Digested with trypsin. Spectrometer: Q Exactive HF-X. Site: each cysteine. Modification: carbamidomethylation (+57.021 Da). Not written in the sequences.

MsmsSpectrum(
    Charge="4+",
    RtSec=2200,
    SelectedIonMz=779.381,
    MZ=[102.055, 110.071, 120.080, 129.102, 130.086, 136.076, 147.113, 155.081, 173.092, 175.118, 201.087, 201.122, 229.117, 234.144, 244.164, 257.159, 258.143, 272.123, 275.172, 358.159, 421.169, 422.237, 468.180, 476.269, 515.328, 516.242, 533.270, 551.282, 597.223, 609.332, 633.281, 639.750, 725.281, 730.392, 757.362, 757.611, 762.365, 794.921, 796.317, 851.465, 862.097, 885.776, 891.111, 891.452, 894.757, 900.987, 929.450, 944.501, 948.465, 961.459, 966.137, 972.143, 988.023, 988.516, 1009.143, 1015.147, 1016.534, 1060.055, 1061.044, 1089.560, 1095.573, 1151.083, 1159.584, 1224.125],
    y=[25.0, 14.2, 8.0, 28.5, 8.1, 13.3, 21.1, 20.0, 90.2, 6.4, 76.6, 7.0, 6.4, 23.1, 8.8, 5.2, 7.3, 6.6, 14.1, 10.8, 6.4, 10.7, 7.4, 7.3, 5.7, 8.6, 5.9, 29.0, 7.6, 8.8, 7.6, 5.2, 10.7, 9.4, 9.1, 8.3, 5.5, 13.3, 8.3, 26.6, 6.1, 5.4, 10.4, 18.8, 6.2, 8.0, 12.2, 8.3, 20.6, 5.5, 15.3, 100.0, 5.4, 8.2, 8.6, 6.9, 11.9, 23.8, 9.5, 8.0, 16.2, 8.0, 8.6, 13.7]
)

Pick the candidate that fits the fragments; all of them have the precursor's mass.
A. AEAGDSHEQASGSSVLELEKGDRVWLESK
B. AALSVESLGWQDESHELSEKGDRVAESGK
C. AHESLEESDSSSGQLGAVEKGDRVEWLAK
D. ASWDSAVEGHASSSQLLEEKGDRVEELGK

Candidate A: AEAGDSHEQASGSSVLELEKGDRVWLESK.

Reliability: confident
Fragment matches:
- y27(3+), 972.143
- a2, 173.092
- b2, 201.087
- y1-18, 129.102
- y14(2+), 851.465
- imm. E, 102.055
- y19(2+), 1060.055
- y2, 234.144
- y1, 147.113
- y26(3+), 948.465
- y24(3+) isotope, 891.452
- y20(2+), 1095.573
- imm. H, 110.071
- y22(2+), 1224.125
- y13(2+), 794.921
- y25(3+), 929.450
- y18(2+), 1016.534
- y24(3+), 891.111
- y12(2+), 730.392
- y10(2+), 609.332
- y21(2+), 1159.584
- internal WLES, 516.242
- y16(2+), 944.501
- y17(2+) isotope, 988.516
- y1-17, 130.086
- y9, 1089.560
- y21-17(2+), 1151.083
- y15(2+), 900.987
- y4, 476.269
- internal EK, 258.143
- y28(3+), 1015.147
- b3, 272.123
- y23(3+), 862.097
- y17(2+), 988.023